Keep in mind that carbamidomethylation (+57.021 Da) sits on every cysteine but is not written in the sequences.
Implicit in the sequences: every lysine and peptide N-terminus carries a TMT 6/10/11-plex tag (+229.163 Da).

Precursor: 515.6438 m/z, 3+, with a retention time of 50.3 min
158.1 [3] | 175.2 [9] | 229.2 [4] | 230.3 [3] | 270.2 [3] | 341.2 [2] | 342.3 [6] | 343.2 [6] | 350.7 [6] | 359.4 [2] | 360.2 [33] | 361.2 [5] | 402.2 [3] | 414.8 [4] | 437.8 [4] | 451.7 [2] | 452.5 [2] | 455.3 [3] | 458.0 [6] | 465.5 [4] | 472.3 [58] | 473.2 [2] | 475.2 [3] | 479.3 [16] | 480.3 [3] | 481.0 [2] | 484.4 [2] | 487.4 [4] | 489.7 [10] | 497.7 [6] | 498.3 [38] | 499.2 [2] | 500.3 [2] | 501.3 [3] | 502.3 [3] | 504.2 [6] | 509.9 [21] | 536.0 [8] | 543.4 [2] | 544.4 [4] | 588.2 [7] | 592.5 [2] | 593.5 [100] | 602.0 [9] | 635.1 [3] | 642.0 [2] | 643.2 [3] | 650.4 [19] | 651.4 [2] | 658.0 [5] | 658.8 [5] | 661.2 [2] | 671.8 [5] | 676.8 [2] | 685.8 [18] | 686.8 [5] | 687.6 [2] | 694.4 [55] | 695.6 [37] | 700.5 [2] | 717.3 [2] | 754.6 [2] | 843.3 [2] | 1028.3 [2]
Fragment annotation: y1-NH3+ 158.1 | y1+ 175.2 | y6++ 359.4 | y3+ 360.2 | y3+ isotope 361.2 | y4+ 475.2 | b4++ 479.3 | prec-H2O+++ 509.9 | b5++ 536.0 | y5+ 588.2 | b6++ 593.5 | y8++ 602.0 | b7++ 650.4 | b8++ 685.8 | b2+ 700.5 | y6+ 717.3
Possible peptides:
1. LKQEIDNAR (0.99)
Elemental formula: C61[13C]8H119N17[15N]2O20
Monoisotopic mass: 1543.9088 Da
Error: +0.5 ppm
Share of listed intensity explained: 43%
Bonds covered: 8 of 8
Source protein: Homer protein homolog 1 (Homer1, Q9Z2Y3)

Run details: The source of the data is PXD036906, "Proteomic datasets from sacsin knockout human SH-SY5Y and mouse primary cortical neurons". Source organism: Mus musculus. Enzymatic digestion was performed using trypsin. The experiment used CID for fragmentation. Fragment tolerance: 0.5 m/z.